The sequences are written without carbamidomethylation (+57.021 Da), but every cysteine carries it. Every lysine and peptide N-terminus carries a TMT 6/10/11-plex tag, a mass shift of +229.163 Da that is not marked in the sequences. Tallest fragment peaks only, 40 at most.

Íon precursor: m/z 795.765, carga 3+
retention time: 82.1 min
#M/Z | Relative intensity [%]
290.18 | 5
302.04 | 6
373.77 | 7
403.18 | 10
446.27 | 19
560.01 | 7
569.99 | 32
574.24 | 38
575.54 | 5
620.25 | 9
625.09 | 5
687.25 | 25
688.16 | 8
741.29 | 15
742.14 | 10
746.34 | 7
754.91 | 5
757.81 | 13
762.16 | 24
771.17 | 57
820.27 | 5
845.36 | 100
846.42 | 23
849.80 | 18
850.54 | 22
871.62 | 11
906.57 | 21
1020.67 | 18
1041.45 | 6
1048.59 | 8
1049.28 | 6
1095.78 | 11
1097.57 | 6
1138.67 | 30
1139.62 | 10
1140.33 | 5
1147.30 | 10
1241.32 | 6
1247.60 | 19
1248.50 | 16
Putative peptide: MQEQVPGFTPGLAILQVGDR - 99%
PTMs: only the fixed ones
Calculated mass: 2384.2725 Da
Share of listed intensity explained: 78%
Bond coverage: 10 of 19
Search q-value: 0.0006
From protein: C-1-tetrahydrofolate synthase, cytoplasmic (Mthfd1, Q922D8)
Protein positions: 27-46
Taxon: Mus musculus
Neutral mass: 2384.273 Da
Order taken from the database: M1-Q4, P6-F8, G11-L12, A13-I14, V17-G18, D19-R20
Interpreted peaks:
b5	845.36
y15++	771.17
y5	574.24
y11++	569.99
y11	1138.67
y6	687.25
y15-H2O++	762.16
b5 13C	846.42
b15++	906.57
y4	446.27
b9	1247.60
b14++	849.80
b9 13C	1248.50
b12++	757.81
y8	871.62
y11 13C	1139.62
y12++	620.25
b18++	1048.59
y6 13C	688.16
b4++	373.77
b4	746.34
y10	1041.45
y2	290.18
y16++	820.27

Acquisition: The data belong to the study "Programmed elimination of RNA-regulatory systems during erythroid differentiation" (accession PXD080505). The study's record names Homo sapiens and Mus musculus. The sample: material: sorted blood reticulocytes; method: TMT multiplexed, SPS-MS3 with FAIMS; fraction: BPRP fraction 10. Protease used: trypsin. Fragmentation was done with CID. Fragments were measured at unit resolution, so match them within 0.5 m/z.